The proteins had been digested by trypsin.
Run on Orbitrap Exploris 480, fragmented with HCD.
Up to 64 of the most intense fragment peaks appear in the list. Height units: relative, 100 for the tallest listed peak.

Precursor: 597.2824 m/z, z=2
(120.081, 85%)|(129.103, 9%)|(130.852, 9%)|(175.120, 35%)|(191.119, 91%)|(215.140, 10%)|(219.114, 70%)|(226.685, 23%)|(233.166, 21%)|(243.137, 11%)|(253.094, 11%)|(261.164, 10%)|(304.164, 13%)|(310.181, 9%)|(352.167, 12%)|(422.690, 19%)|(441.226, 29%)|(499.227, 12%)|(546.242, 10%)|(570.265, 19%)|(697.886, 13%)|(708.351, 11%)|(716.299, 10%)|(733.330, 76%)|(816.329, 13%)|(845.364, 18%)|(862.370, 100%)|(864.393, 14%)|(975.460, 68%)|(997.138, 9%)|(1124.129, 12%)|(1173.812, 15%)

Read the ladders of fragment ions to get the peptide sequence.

Neutral mass 1192.550 Da (precursor m/z 597.2824, 2+).

With water plus a proton (19.018) as the starting point, the y ladder from the C-terminus reads:
y1 175.120: +156.102 = R
y2 304.164: +129.044 = E
y3 441.226: +137.062 = H
y4 570.265: +129.039 = E
y5 733.330: +163.065 = Y
y6 862.370: +129.040 = E
y7 975.460: +113.090 = L/I
The whole peptide (MH+) lies 218.10 above the last y ion, matching possibly A + F (order not shown)

Together the steps give {218.10}LEYEHER, with each open stretch written as its mass. Mass does not tell L from I, so L stands for either.

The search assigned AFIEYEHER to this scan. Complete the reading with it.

218.10 Da is AF, whose residues add up to 218.106.
The whole peptide comes to 1192.551 Da, against 1192.550 measured.

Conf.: 0.99
Labelled peaks: [(175.120, "y1"), (304.164, "y2"), (441.226, "y3"), (570.265, "y4"), (733.330, "y5"), (862.370, "y6"), (975.460, "y7"), (219.114, "b2"), (716.299, "y5-NH3"), (422.690, "y6-H2O²⁺"), (191.119, "a2"), (215.140, "IE-CO internal"), (233.166, "FI-CO internal"), (243.137, "IE internal"), (261.164, "FI internal"), (120.081, "imm F")]